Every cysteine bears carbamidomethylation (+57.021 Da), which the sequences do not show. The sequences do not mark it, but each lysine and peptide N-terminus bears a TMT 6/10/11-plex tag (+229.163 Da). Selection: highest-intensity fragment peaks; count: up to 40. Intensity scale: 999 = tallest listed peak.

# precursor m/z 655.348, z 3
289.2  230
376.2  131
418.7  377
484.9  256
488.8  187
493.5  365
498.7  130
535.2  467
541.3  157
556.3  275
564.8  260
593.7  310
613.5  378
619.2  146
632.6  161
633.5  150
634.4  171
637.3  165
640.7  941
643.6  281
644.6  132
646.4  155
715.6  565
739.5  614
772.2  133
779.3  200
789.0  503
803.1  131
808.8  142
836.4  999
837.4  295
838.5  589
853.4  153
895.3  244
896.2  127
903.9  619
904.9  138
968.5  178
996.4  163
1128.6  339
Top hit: TPIVVNDCPGFFVNR
How sure: almost certain
Modified residues: only the fixed ones
Bond coverage: 8 of 14
From protein: Fatty acid oxidation complex subunit alpha (fadB, Q8X8I2)
Observed mass: 1963.022 Da
Order not fixed by the main ion series: T1-I3, V4-N6, P9-F11
Fragment matches: 289.2 = y_2, 535.2 = y_4, 836.4 = y_7, 418.7 = y_7++, 996.4 = y_8, 498.7 = y_8++, 556.3 = y_9++, 541.3 = b_3, 853.4 = b_6, 968.5 = b_7, 484.9 = b_7++, 1128.6 = b_8, 564.8 = b_8++, 715.6 = b_11++, 789.0 = b_12++, 838.5 = b_13++, 895.3 = b_14++, 613.5 = b_9++ or y_10++, 739.5 = y_6 or b_5, 837.4 = y_7 M+1

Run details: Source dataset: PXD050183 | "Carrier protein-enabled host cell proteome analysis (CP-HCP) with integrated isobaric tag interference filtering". Taxonomy: Escherichia coli. Proteolysis was carried out with trypsin. Fragmentation was carried out by CID, with Orbitrap Fusion as the instrument. The fragment scans are low resolution (about ±0.5 m/z).